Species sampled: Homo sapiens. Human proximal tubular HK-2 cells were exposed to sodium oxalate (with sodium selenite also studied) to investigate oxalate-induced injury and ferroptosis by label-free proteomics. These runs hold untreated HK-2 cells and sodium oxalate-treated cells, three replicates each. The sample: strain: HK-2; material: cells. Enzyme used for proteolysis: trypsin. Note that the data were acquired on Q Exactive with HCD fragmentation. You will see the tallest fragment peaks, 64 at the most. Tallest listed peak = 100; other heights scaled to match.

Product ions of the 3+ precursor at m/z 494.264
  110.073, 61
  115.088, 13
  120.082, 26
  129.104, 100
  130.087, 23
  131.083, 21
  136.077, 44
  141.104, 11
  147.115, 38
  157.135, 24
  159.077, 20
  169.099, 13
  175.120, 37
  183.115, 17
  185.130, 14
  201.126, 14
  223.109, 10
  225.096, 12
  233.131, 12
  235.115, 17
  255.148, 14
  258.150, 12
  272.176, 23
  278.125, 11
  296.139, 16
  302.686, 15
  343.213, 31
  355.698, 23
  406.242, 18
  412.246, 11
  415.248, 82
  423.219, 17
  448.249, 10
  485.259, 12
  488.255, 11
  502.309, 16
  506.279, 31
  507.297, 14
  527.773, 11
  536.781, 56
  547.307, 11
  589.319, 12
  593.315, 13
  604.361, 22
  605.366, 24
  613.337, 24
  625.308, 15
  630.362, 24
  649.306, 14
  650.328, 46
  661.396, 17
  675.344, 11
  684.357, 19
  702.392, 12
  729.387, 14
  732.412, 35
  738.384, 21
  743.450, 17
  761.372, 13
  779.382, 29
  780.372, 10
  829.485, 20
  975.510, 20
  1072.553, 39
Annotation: 110.073 [H immonium]; 136.077 [Y immonium]; 157.135 [a2]; 175.120 [y1]; 185.130 [b2]; 255.148 [y2-NH3]; 272.176 [y2]; 296.139 [internal ASH]; 343.213 [y3]; 488.255 [b10 2+]; 506.279 [b5]; 527.773 [y10-H2O 2+]; 536.781 [y10 2+]; 593.315 [y5]; 650.328 [y6]; 675.344 [y13-H2O 2+]; 684.357 [y13 2+]; 702.392 [b7]; 761.372 [y7-H2O]; 779.382 [y7]; 975.510 [b10]; 1072.553 [y10]
Top hit: IASHPPVEGSYAPR
How sure: 0.99
Competing matches: none
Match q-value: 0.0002 | Measured neutral mass: 1479.770 Da | Residues the ladder does not order: S3-H4, P6-V7